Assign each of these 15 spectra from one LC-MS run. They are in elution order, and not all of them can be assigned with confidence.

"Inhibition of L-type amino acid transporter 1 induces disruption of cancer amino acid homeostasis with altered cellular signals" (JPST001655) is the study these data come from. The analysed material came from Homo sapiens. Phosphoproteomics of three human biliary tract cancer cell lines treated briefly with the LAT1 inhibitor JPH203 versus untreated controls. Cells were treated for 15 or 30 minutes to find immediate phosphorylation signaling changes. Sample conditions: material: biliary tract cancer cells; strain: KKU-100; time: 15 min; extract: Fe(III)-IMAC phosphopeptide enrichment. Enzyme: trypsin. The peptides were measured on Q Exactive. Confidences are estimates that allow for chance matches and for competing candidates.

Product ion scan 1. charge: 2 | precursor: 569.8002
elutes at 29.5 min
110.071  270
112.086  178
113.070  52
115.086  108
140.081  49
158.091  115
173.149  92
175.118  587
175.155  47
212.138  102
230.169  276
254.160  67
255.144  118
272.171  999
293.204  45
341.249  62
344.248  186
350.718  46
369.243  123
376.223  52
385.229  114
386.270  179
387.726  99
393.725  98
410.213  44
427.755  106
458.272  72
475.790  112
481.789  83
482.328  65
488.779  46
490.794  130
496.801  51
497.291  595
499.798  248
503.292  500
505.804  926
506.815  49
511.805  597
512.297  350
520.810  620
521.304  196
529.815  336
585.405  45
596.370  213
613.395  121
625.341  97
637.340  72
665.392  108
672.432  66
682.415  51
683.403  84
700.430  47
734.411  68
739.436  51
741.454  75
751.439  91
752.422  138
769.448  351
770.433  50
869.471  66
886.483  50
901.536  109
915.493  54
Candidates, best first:
1) (tmt)-RLNSS(ph)PR (near certain, 99%)
Marked peaks: y1 +R at 175.118, y2 +P at 272.171, b1 +(tmt)-R at 386.270, b3 +LN at 613.395, b4 +S at 700.430, b4^2 at 350.718, y1-NH3 at 158.091, y2-H2O at 254.160, y2-NH3 at 255.144, b2-NH3 at 482.328, b3-NH3 at 596.370, b4-H2O at 682.415, b4-NH3 at 683.403, b5-H3PO4 at 769.448, b5-H3PO4^2 at 385.229, a3 at 585.405, a4 at 672.432, prec-H3PO4^2 at 520.810, immonium R-NH3 at 112.086, intact tag at 230.169

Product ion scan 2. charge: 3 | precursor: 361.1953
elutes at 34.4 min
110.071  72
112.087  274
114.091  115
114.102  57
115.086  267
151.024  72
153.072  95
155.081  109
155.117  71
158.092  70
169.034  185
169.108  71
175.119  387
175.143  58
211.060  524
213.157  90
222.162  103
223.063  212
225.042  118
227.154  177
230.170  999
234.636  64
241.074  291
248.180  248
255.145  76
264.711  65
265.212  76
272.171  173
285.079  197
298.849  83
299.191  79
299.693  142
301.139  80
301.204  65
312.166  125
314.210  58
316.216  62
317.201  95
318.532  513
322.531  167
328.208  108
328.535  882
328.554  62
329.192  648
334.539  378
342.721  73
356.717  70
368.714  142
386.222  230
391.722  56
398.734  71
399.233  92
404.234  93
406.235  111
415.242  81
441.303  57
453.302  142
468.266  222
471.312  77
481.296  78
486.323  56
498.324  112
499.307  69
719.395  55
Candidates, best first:
1) (tmt)-SS(ph)LRGPR (very likely, 90%)
2) (tmt)-S(ph)SLRGPR (long shot, 5%)
Marked peaks (first sequence): y1 +R at 175.119, y2 +P at 272.171, y3 +G at 329.192, y5^2 +LR at 299.693, b1 +(tmt)-S at 317.201, y1-NH3 at 158.092, y2-NH3 at 255.145, y3-NH3 at 312.166, y4-NH3 at 468.266, y4-NH3^2 at 234.636, b2-H3PO4 at 386.222, b3-H3PO4 at 499.307, b4-H3PO4^2 at 328.208, b5-H3PO4^2 at 356.717, prec-H3PO4^3 at 328.535, immonium R-NH3 at 112.087, intact tag at 230.170

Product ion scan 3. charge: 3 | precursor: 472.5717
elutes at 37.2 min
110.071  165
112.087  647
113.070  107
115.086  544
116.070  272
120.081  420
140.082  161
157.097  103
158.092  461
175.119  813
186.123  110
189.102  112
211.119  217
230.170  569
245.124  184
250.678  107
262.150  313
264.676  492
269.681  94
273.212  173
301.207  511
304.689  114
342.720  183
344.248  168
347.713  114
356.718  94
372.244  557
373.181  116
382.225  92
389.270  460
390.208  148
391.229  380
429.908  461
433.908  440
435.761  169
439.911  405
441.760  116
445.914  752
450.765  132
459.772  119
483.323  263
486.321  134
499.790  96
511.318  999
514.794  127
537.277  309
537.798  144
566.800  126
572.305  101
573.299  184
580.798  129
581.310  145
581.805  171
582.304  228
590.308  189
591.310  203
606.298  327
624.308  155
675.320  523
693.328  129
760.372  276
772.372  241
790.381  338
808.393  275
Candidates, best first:
1) (tmt)-AARPS(ph)SFQSR (toss-up, 55%)
2) (tmt)-AARPSS(ph)FQSR (toss-up, 40%)
Marked peaks (first sequence): y1 +R at 175.119, y2 +S at 262.150, y3 +Q at 390.208, y4 +F at 537.277, y5 +S at 624.308, b1 +(tmt)-A at 301.207, b2 +A at 372.244, b3^2 +R at 264.676, y1-NH3 at 158.092, y2-NH3 at 245.124, y3-NH3 at 373.181, y5-H2O at 606.298, y6-H3PO4 at 693.328, y7-H3PO4 at 790.381, b3-NH3 at 511.318, b4-NH3^2 at 304.689, b5-H3PO4^2 at 347.713, b6-H3PO4^2 at 391.229, b9-H3PO4^2 at 572.305, a1 at 273.212, a2 at 344.248, prec-H3PO4^3 at 439.911, immonium R-NH3 at 112.087, immonium F at 120.081, intact tag at 230.170

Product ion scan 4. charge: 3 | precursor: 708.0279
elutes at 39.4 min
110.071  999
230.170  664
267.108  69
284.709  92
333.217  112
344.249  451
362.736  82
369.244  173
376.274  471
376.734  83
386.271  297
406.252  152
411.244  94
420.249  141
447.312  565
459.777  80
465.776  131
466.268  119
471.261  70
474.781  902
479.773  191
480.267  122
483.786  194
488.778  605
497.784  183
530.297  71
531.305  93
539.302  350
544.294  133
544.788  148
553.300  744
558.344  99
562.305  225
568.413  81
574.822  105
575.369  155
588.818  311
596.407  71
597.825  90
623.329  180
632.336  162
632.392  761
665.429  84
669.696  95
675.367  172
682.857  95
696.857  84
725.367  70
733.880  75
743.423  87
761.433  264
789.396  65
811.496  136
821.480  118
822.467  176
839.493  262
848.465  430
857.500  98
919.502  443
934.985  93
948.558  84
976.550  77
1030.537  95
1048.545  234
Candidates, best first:
1) (tmt)-RPLS(ph)SSHEASEGQAK(tmt) (very likely, 85%)
2) (tmt)-RPLSS(ph)SHEASEGQAK(tmt) (long shot, 10%)
Marked peaks (first sequence): y1 +K(tmt) at 376.274, y2 +A at 447.312, y3 +Q at 575.369, y4 +G at 632.392, y5 +E at 761.433, y6 +S at 848.465, y7 +A at 919.502, y8 +E at 1048.545, b1 +(tmt)-R at 386.271, b3 +PL at 596.407, y3-NH3 at 558.344, y5-H2O at 743.423, y8-H2O at 1030.537, b4-H3PO4 at 665.429, b4-H3PO4^2 at 333.217, b5-H3PO4^2 at 376.734, b6-H3PO4 at 839.493, b6-H3PO4^2 at 420.249, b7-H3PO4 at 976.550, b7-H3PO4^2 at 488.778, b8-H3PO4^2 at 553.300, b9-H3PO4^2 at 588.818, b10-H3PO4^2 at 632.336, b11-H3PO4^2 at 696.857, b12-H3PO4^2 at 725.367, b13-H3PO4^2 at 789.396, a3 at 568.413, prec-H3PO4^3 at 675.367, internal HE at 267.108, immonium H at 110.071, intact tag at 230.170

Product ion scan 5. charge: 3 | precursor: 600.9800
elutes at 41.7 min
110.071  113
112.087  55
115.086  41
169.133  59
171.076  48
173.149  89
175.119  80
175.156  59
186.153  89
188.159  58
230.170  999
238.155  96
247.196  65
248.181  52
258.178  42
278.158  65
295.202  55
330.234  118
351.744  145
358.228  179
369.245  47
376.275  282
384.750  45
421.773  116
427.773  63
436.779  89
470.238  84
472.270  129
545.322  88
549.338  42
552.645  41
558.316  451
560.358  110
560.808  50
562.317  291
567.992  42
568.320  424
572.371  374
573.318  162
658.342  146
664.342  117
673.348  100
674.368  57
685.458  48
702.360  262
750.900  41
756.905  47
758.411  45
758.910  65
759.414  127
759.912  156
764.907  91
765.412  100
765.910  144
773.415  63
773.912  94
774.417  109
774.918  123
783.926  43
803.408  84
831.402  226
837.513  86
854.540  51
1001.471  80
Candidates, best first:
1) (tmt)-QNTEES(ph)TIGRK(tmt) (toss-up, 50%)
2) (tmt)-QNTEEST(ph)IGRK(tmt) (toss-up, 45%)
Marked peaks (first sequence): y1 +K(tmt) at 376.275, y3^2 +GR at 295.202, y4^2 +I at 351.744, b1 +(tmt)-Q at 358.228, b2 +N at 472.270, b3 +T at 573.318, b4 +E at 702.360, b5 +E at 831.402, y2-NH3^2 at 258.178, y3-NH3 at 572.371, y4-NH3 at 685.458, y6-H3PO4^2 at 436.779, b7-H3PO4 at 1001.471, b10-H3PO4^2 at 664.342, a1 at 330.234, a3 at 545.322, a4 at 674.368, a5 at 803.408, prec-H3PO4^3 at 568.320, immonium R-NH3 at 112.087, intact tag at 230.170

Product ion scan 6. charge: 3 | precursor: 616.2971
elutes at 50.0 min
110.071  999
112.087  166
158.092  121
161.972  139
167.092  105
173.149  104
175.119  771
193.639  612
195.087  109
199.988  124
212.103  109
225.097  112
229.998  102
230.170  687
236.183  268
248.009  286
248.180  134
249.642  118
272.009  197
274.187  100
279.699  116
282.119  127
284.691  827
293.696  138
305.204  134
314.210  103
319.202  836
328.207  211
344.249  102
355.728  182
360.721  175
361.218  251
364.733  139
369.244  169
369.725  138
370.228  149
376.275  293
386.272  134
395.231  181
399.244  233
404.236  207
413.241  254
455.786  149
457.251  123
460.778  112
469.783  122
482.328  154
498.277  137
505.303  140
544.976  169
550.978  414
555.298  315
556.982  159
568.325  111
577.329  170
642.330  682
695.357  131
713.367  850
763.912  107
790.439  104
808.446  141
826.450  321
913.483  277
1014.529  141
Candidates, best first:
1) (tmt)-RLS(ph)S(ph)TSLASGHSVR (toss-up, 60%)
2) (tmt)-RLS(ph)ST(ph)SLASGHSVR (long shot, 25%)
3) (tmt)-RLSS(ph)T(ph)SLASGHSVR (long shot, 10%)
Marked peaks (first sequence): y1 +R at 175.119, y2 +V at 274.187, y3 +S at 361.218, y4 +H at 498.277, y4^2 at 249.642, y5 +G at 555.298, y6 +S at 642.330, y7 +A at 713.367, y8 +L at 826.450, y9 +S at 913.483, y10 +T at 1014.529, b1 +(tmt)-R at 386.272, b1^2 at 193.639, y1-NH3 at 158.092, y7-H2O at 695.357, y8-H2O at 808.446, b2-NH3 at 482.328, b3-H3PO4^2 at 284.691, internal GH-CO at 167.092, internal GH at 195.087, internal HS at 225.097, internal SGH at 282.119, immonium H at 110.071, immonium R-NH3 at 112.087, intact tag at 230.170

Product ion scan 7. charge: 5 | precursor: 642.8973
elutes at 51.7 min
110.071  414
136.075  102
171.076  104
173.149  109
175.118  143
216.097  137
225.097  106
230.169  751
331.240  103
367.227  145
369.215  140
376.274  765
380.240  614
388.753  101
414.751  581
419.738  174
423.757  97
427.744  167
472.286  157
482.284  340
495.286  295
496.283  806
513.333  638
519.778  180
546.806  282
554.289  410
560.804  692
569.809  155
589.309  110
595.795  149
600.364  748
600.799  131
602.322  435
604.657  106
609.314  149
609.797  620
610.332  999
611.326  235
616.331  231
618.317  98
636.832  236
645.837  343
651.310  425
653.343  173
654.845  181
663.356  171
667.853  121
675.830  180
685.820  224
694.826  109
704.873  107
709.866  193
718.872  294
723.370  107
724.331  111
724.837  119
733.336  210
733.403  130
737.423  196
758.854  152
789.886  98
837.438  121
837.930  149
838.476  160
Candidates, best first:
1) (tmt)-GK(tmt)DS(ph)YETSQLDDQS(ph)AETHSHK(tmt) (very likely, 95%)
Marked peaks: y1 +K(tmt) at 376.274, y2 +H at 513.333, y3 +S at 600.364, y4 +H at 737.423, y4^2 at 369.215, y5 +T at 838.476, y5^2 at 419.738, y7^2 +AE at 519.778, b3^2 +(tmt)-GK(tmt)D at 380.240, b6^2 +S(ph)YE at 609.797, y8-H3PO4^2 at 554.289, y9-H3PO4^2 at 618.317, y10-H3PO4^2 at 675.830, y12-H3PO4^2 at 789.886, b4-H3PO4^2 at 414.751, b5-H3PO4^2 at 496.283, b6-H3PO4^2 at 560.804, b7-H3PO4^2 at 611.326, b7-H2O^2 at 651.310, b8-H3PO4^2 at 654.845, b8-H2O^2 at 694.826, b9-H3PO4^2 at 718.872, b9-H2O^2 at 758.854, internal SQ at 216.097, internal HS at 225.097, immonium H at 110.071, immonium Y at 136.075, intact tag at 230.169

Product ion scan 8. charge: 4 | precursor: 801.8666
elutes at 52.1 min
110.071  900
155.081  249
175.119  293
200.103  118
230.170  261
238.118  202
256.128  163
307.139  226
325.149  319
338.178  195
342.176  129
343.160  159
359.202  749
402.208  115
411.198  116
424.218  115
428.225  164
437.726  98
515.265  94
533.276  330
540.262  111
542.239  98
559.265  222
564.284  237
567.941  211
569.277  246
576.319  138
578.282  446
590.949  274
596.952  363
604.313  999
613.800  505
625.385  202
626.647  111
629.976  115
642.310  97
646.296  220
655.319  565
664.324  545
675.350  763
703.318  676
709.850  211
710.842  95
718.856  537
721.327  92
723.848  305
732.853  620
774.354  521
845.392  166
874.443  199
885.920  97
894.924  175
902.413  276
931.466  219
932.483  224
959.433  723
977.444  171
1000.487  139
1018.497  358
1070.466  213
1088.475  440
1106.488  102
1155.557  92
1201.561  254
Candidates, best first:
1) (tmt)-ESSAAQAGSHATHPGTSVLEGGAAGSMS(ph)PSR (near certain, 98%)
Marked peaks: y1 +R at 175.119, y3 +PS at 359.202, b3 +(tmt)-ESS at 533.276, b4 +A at 604.313, b5 +A at 675.350, b7 +QA at 874.443, b8 +G at 931.466, b9 +S at 1018.497, b10 +H at 1155.557, b10^2 at 578.282, b11^2 +A at 613.800, b12^2 +T at 664.324, b13^2 +H at 732.853, b15^3 +PG at 540.262, y3-NH3 at 342.176, y4-H3PO4 at 428.225, y5-H3PO4 at 559.265, y6-H3PO4 at 646.296, y7-H3PO4 at 703.318, y8-H3PO4 at 774.354, y9-H3PO4 at 845.392, y10-H3PO4 at 902.413, y11-H3PO4 at 959.433, y12-H3PO4 at 1088.475, y13-H3PO4 at 1201.561, b3-H2O at 515.265, b9-H2O at 1000.487, b10-H2O^2 at 569.277, b12-H2O^2 at 655.319, b13-H2O^2 at 723.848, b17-H2O^2 at 894.924, a4 at 576.319, internal PG at 155.081, internal AQ at 200.103, internal PGT-H2O at 238.118, internal PGT at 256.128, internal PGTS at 343.160, immonium H at 110.071, intact tag at 230.170

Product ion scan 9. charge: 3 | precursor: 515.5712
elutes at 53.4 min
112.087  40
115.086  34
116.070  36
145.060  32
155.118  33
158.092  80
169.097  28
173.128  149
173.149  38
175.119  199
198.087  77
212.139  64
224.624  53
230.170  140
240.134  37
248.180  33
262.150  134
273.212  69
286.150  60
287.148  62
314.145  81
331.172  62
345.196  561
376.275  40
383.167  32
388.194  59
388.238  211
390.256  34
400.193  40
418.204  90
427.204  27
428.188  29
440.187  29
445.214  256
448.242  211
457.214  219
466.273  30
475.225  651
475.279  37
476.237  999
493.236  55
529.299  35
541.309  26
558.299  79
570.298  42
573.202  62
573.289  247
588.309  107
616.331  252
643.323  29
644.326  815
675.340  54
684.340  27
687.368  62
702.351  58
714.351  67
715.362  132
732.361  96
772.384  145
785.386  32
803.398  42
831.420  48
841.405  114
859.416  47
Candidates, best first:
1) (tmt)-DMPAAGSLGSS(ph)SR (likely, 80%)
2) (tmt)-DMPAAGSLGS(ph)SSR (long shot, 10%)
3) (tmt)-DMPAAGSLGSSS(ph)R (long shot, 10%)
Marked peaks (first sequence): y1 +R at 175.119, y2 +S at 262.150, y5 +GSS(ph) at 573.202, b1 +(tmt)-D at 345.196, b2 +M at 476.237, b3 +P at 573.289, b4 +A at 644.326, b5 +A at 715.362, b6 +G at 772.384, b7 +S at 859.416, y1-NH3 at 158.092, y3-H3PO4 at 331.172, y4-H3PO4 at 418.204, y5-H3PO4 at 475.225, y6-H3PO4 at 588.309, y7-H3PO4 at 675.340, y8-H3PO4 at 732.361, y9-H3PO4 at 803.398, b7-H2O at 841.405, a2 at 448.242, a4 at 616.331, a5 at 687.368, a7 at 831.420, internal GS at 145.060, internal PA at 169.097, internal PAA at 240.134, immonium R-NH3 at 112.087, intact tag at 230.170

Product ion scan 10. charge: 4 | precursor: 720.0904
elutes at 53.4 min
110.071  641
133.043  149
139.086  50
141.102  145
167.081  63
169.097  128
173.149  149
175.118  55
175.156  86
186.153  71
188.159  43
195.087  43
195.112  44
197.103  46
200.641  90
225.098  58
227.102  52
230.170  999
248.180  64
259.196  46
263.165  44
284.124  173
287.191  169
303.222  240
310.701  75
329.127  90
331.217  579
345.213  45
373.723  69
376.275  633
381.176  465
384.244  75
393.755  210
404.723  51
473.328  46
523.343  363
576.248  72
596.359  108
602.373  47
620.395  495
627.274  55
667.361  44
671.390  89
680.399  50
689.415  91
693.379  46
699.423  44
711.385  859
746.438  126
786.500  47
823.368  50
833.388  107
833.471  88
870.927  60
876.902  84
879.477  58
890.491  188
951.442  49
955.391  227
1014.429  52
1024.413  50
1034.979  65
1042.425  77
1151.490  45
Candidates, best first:
1) (tmt)-TPPADPAC(cam)PEREDSHGSGS(ph)PFK(tmt) (near certain, 99%)
Marked peaks: y1 +K(tmt) at 376.275, y2 +F at 523.343, y3 +P at 620.395, y3^2 at 310.701, b1 +(tmt)-T at 331.217, b4 +PPA at 596.359, b5 +D at 711.385, b7 +PA at 879.477, b13^2 at 833.388, b14^2 +S at 876.902, y4-H3PO4 at 689.415, y4-H3PO4^2 at 345.213, y5-H3PO4 at 746.438, y5-H3PO4^2 at 373.723, y6-H3PO4 at 833.471, y7-H3PO4 at 890.491, y14-H3PO4^2 at 870.927, y17-H3PO4^2 at 1034.979, b5-H2O at 693.379, a1 at 303.222, internal PA-CO at 141.102, internal PA at 169.097, internal HG at 195.087, internal PP at 195.112, internal SH-CO at 197.103, internal SH at 225.098, internal PE at 227.102, internal PAD at 284.124, internal PAC(cam) at 329.127, internal PPAD at 381.176, internal PERED at 627.274, immonium H at 110.071, immonium C(cam) at 133.043, intact tag at 230.170

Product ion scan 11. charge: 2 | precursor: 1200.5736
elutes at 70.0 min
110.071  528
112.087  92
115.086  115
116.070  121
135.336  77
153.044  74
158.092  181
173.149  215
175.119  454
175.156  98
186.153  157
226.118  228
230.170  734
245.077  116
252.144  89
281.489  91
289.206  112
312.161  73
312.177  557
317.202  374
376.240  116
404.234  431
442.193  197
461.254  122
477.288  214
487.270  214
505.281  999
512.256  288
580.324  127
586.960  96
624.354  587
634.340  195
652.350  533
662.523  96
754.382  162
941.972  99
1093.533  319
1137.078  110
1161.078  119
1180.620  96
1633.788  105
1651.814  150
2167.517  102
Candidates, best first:
1) (tmt)-SSTFPQTDVLSSS(ph)LEAEHR (toss-up, 45%)
2) (tmt)-SSTFPQTDVLS(ph)SSLEAEHR (long shot, 35%)
3) (tmt)-SSTFPQTDVLSS(ph)SLEAEHR (long shot, 20%)
Marked peaks (first sequence): y1 +R at 175.119, y2 +H at 312.177, y4 +AE at 512.256, y6 +LE at 754.382, b1 +(tmt)-S at 317.202, b2 +S at 404.234, b3 +T at 505.281, b4 +F at 652.350, b8 at 1093.533, y1-NH3 at 158.092, b3-H2O at 487.270, b4-H2O at 634.340, a1 at 289.206, a2 at 376.240, a3 at 477.288, a4 at 624.354, internal PQ at 226.118, internal PQTD at 442.193, immonium H at 110.071, immonium R-NH3 at 112.087, intact tag at 230.170

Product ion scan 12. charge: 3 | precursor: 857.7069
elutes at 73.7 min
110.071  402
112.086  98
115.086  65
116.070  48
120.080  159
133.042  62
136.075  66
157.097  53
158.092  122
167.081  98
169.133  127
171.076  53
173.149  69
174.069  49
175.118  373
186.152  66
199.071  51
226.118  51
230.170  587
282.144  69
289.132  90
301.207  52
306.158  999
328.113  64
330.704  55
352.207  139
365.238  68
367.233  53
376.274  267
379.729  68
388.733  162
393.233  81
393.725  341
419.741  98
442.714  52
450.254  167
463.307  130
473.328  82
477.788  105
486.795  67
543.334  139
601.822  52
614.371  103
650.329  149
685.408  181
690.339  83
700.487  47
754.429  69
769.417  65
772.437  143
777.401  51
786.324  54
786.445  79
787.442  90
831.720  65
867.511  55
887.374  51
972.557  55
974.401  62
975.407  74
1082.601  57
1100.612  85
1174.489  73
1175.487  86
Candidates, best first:
1) (tmt)-YGPRT(ph)PVSDDAESTSMFDMR (near certain, 98%)
Marked peaks: y1 +R at 175.118, y2 +M at 306.158, y6 at 786.324, y7 +T at 887.374, y8 +S at 974.401, y10 +AE at 1174.489, b1 +(tmt)-Y at 393.233, b2 +G at 450.254, b4^2 +PR at 352.207, b5^2 +T(ph) at 442.714, y1-NH3 at 158.092, y2-NH3 at 289.132, b5-H3PO4 at 786.445, b5-H3PO4^2 at 393.725, b10-H3PO4^2 at 650.329, a1 at 365.238, immonium R-NH3 at 112.086, immonium F at 120.080, immonium Y at 136.075, intact tag at 230.170, y8 13C at 975.407, y10 13C at 1175.487

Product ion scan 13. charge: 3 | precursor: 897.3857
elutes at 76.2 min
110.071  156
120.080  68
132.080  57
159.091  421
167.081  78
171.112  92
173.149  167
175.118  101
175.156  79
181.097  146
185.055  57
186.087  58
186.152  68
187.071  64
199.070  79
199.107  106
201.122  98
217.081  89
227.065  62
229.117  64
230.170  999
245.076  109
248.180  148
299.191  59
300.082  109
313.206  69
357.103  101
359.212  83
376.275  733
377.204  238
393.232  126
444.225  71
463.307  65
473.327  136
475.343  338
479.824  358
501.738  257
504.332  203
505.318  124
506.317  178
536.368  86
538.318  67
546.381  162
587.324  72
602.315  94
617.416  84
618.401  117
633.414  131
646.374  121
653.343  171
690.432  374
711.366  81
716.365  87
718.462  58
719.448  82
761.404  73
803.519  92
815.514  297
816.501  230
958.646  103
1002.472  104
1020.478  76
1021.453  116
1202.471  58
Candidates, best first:
1) (tmt)-YLS(ph)ADSGDADDS(ph)DADLGSAVK(tmt) (likely, 65%)
2) (tmt)-YLS(ph)ADS(ph)GDADDSDADLGSAVK(tmt) (long shot, 20%)
3) (tmt)-YLSADS(ph)GDADDS(ph)DADLGSAVK(tmt) (long shot, 15%)
Marked peaks (first sequence): y1 +K(tmt) at 376.275, y2 +V at 475.343, y3 +A at 546.381, y4 +S at 633.414, y5 +G at 690.432, y6 +L at 803.519, b1 +(tmt)-Y at 393.232, b2 +L at 506.317, y10-H3PO4^2 at 587.324, b4-H3PO4 at 646.374, b5-H3PO4 at 761.404, b8-H3PO4 at 1020.478, intact tag at 230.170

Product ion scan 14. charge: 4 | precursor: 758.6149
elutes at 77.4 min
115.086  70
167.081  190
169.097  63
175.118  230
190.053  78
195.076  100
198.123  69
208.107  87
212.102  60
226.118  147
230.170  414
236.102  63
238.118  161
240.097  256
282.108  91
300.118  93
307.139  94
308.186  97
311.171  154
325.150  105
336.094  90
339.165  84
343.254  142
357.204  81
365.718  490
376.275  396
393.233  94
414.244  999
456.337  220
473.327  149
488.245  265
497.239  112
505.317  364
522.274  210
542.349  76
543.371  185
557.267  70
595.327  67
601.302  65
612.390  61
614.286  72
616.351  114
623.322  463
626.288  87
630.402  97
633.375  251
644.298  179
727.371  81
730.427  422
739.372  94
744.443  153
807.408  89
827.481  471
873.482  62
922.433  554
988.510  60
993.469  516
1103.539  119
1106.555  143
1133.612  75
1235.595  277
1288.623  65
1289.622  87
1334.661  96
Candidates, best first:
1) (tmt)-YETPSDAIEVIS(ph)PASS(ph)PAPPQEK(tmt) (toss-up, 60%)
2) (tmt)-YETPSDAIEVIS(ph)PAS(ph)SPAPPQEK(tmt) (long shot, 20%)
3) (tmt)-YETPSDAIEVISPAS(ph)S(ph)PAPPQEK(tmt) (long shot, 15%)
Marked peaks (first sequence): y1 +K(tmt) at 376.275, y2 +E at 505.317, y3 +Q at 633.375, y4 +P at 730.427, y4^2 at 365.718, y5 +P at 827.481, y5^2 at 414.244, b1 +(tmt)-Y at 393.233, b2 +E at 522.274, b3 +T at 623.322, b5 +PS at 807.408, b6 +D at 922.433, b7 +A at 993.469, b8 +I at 1106.555, b9 +E at 1235.595, b10 +V at 1334.661, y3-NH3 at 616.351, y3-H2O^2 at 308.186, y4-NH3^2 at 357.204, a3 at 595.327, internal PA at 169.097, internal PQ-CO at 198.123, internal PQ at 226.118, internal PSD-H2O at 282.108, internal PSD at 300.118, internal S(ph)PA at 336.094, intact tag at 230.170

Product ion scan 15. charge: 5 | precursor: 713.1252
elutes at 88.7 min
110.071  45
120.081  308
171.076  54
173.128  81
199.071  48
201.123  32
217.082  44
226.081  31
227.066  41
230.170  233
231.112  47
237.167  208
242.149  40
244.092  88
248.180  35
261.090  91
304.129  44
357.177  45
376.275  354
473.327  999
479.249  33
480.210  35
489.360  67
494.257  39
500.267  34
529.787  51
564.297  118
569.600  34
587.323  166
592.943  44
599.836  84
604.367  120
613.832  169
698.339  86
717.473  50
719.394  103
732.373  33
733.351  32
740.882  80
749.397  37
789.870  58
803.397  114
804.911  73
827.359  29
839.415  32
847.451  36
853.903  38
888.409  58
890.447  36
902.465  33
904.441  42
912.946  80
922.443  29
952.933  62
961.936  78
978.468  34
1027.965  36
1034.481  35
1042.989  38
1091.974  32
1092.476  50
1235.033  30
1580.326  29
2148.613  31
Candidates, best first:
1) (tmt)-LEDSEVRS(ph)VAS(ph)NQSEMEFSSLQDMPK(tmt) (near certain, 98%)
Marked peaks: y1 +K(tmt) at 376.275, y2 +P at 473.327, y2^2 at 237.167, y3 +M at 604.367, y4 +D at 719.394, y5 +Q at 847.451, b3 +(tmt)-LED at 587.323, b5 +SE at 803.397, b6 +V at 902.465, b7^2 +R at 529.787, b10^2 +S(ph)VA at 698.339, b8-H3PO4^2 at 564.297, b9-H3PO4^2 at 613.832, b12-H3PO4^2 at 789.870, b13-H3PO4^2 at 853.903, b15-H3PO4^2 at 961.936, b17-H3PO4^2 at 1091.974, internal SL-CO at 173.128, internal SE-H2O at 199.071, internal SL at 201.123, internal SE at 217.082, internal LQ at 242.149, internal QD at 244.092, internal EM at 261.090, internal LQD at 357.177, immonium F at 120.081, intact tag at 230.170, b17-H3PO4^2 13C at 1092.476